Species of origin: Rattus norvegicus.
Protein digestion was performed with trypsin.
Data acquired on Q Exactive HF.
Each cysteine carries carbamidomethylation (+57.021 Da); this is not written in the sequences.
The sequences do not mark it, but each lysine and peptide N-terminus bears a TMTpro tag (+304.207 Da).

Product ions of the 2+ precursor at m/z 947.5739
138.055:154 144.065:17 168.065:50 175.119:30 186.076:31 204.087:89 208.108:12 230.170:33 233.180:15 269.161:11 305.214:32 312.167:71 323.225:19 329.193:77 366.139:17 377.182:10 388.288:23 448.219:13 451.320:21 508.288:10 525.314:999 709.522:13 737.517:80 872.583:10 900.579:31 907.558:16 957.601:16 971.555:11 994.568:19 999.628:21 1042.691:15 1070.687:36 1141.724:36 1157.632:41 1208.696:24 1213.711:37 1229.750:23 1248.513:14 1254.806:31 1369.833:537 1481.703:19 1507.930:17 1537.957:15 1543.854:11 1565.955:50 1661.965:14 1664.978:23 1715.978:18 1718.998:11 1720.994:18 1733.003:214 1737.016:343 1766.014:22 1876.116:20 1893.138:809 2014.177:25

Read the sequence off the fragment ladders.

The precursor at m/z 947.5739 with charge 2+ has a neutral mass of 1893.133 Da.

y ions: C-terminus first, starting mass water plus a proton (19.018):
y1 175.119: +156.101 = R
y3 329.193: +154.074 = a gap that fits G + P (order open)
y5 525.314: +196.121 = a gap that fits P + V (order open)
y? 994.568: +469.254 = a gap, not read here
y? 1157.632: +163.064 = Y
Intact peptide (MH+) less the final y ion: 736.51 = K(+304.21) with the terminal +304.21

The b ladder begins at 1.007 (a proton) and is read from the N-terminus:
b1 737.517: +736.510 = K(+304.21) with the terminal +304.21
b2 900.579: +163.062 = Y
b3 957.601: +57.022 = G
b4 1070.687: +113.086 = L/I
b5 1141.724: +71.037 = A
b6 1254.806: +113.082 = L/I
b7 1369.833: +115.027 = D
b9 1565.955: +196.122 = a gap that fits P + V (order open)
The whole peptide (MH+ - H2O) lies 310.17 above the last b ion, matching a gap, not read here

What the steps support is KYGLALD[196.122 Da][154.074 Da]R; they leave the rest open. L = Leu or Ile.

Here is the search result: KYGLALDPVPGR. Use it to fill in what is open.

The gap of 196.122 is PV, calculated 196.121.
The gap of 154.074 is PG, calculated 154.074.
Total: 1893.133 Da calculated, 1893.133 Da from the precursor.

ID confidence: near certain
What each peak is:
ion	m/z
y_1	175.119
tag ion	305.214
y_3-NH3	312.167
y_3	329.193
y_5-NH3	508.288
y_5	525.314
a_1	709.522
b_1	737.517
a_2	872.583
b_2	900.579
b_3	957.601
y_10	994.568
a_4	1042.691
b_4	1070.687
b_5	1141.724
y_11	1157.632
b_6	1254.806
b_7	1369.833
a_9	1537.957
b_9	1565.955